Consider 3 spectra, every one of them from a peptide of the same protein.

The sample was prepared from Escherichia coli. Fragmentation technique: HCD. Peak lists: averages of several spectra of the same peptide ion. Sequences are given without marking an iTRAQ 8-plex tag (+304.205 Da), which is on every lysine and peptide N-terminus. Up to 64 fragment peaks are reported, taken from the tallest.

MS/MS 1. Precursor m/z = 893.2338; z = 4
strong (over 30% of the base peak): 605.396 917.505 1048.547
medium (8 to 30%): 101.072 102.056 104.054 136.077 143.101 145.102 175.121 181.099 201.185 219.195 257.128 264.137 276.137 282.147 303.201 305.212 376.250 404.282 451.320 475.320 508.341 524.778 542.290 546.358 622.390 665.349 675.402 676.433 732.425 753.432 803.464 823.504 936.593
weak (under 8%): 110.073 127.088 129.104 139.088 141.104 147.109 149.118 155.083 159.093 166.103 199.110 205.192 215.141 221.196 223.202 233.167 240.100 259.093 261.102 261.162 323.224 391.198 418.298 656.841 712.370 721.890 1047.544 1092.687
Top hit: AVAEGANMPTTIEATELFQQAGVLFAPGK
Confidence: firm, 99%
Ions assigned: immonium Q = 101.072 | immonium E = 102.056 | immonium M = 104.054 | internal PG-28 = 127.088 | internal PG = 155.083 | internal PT-18 = 181.099 | internal PT = 199.110 | internal TI = 215.141 | internal LF-28 = 233.167 | internal QQ = 257.128 | internal LF = 261.162 | internal FQ = 276.137 | y3^2+ = 303.201 | intact tag = 305.212 | b1 = 376.250 | y1 = 451.320 | b2 = 475.320 | y2 = 508.341 | internal PTTIE = 542.290 | b3 = 546.358 | y3 = 605.396 | b4 = 675.402 | y4 = 676.433 | b5 = 732.425 | b6 = 803.464 | y5 = 823.504 | b7 = 917.505 | y6 = 936.593 | b8 = 1048.547 | y8 = 1092.687

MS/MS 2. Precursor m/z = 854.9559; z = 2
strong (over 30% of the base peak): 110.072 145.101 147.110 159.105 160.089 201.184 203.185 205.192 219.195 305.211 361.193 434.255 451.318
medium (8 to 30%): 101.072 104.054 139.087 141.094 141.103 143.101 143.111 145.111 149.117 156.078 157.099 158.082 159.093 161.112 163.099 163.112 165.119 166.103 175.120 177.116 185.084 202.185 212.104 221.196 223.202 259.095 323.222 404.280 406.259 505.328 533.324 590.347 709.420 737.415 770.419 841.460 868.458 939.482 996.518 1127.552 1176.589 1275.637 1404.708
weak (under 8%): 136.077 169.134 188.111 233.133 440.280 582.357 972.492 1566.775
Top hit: EVGFMAGMMK
Confidence: firm, 99%
Ions assigned: immonium M = 104.054 | intact tag = 305.211 | a1 = 406.259 | b1 = 434.255 | y1 = 451.318 | a2 = 505.328 | b2 = 533.324 | y2 = 582.357 | b3 = 590.347 | a4 = 709.420 | b4 = 737.415 | y4 = 770.419 | y5 = 841.460 | b5 = 868.458 | b6 = 939.482 | y6 = 972.492 | b7 = 996.518 | b8 = 1127.552 | y8 = 1176.589 | y9 = 1275.637

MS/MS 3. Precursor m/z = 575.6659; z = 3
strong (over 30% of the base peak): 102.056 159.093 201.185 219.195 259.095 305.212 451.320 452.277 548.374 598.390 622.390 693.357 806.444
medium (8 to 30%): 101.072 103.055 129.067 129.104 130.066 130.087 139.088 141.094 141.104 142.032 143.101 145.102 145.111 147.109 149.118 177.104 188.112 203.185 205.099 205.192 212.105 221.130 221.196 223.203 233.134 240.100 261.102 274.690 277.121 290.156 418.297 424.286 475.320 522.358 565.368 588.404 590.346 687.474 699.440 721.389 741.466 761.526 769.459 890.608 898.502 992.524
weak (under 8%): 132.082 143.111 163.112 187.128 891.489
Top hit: FLGFEQTFK
Confidence: firm, 99%
Ions assigned: immonium Q = 101.072 | immonium E = 102.056 | intact tag = 305.212 | a1 = 424.286 | y1 = 451.320 | b2 = 565.368 | y2 = 598.390 | b3 = 622.390 | y3 = 699.440 | a4 = 741.466 | b4 = 769.459 | b5 = 898.502

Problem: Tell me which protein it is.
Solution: NADP-specific glutamate dehydrogenase (gdhA, P00370).

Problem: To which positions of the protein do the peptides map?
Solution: FLGFEQTFK (108-116), EVGFMAGMMK (175-184), AVAEGANMPTTIEATELFQQAGVLFAPGK (342-370).

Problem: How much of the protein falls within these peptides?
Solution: 11%, that is 48 of 447 residues.